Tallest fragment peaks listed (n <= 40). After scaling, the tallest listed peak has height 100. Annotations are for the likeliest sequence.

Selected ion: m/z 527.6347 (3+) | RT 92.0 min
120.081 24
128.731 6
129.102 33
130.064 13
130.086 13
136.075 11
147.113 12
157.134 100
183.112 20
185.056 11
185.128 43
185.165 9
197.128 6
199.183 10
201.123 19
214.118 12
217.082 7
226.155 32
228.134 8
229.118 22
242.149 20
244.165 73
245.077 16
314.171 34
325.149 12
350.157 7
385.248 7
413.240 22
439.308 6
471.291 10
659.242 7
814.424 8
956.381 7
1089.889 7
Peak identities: y(1)-H2O (129.102), y(1)-NH3 (130.086), y(1) (147.113), a(2) (157.134), b(2) (185.128), int EV-CO (201.123), int VN (214.118), int DE-CO (217.082), y(2)-H2O (226.155), int NI (228.134), int EV (229.118), int LQ (242.149), y(2) (244.165), int DE (245.077), b(3) (314.171), b(4) (413.240), y(4) (471.291), y(7) (814.424)
Best hit: AIEVLQLDEVNIPK
Match confidence: near certain
Also possible: none close
Formula: C71H121N17O23 | Calculated monoisotopic mass: 1579.8821 Da | Explained intensity: 75% | Cleavages seen: 7 of 13 | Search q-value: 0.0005 | Protein: LexA repressor (lexA, A0A0B6ALX5) | Protein positions: 64-77 | Taxon: Priestia megaterium | Neutral mass: 1579.882 Da | Order not shown by the fragments: A1-I2, L5-L7, D8-V10, N11-I12

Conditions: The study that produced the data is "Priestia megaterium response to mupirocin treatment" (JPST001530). The sample material stems from Priestia megaterium NBRC 15308 = ATCC 14581. Sample details: strain: NBRC 15308 (ATCC 14581). The sample was digested using trypsin. Mass spectrometer: Q Exactive.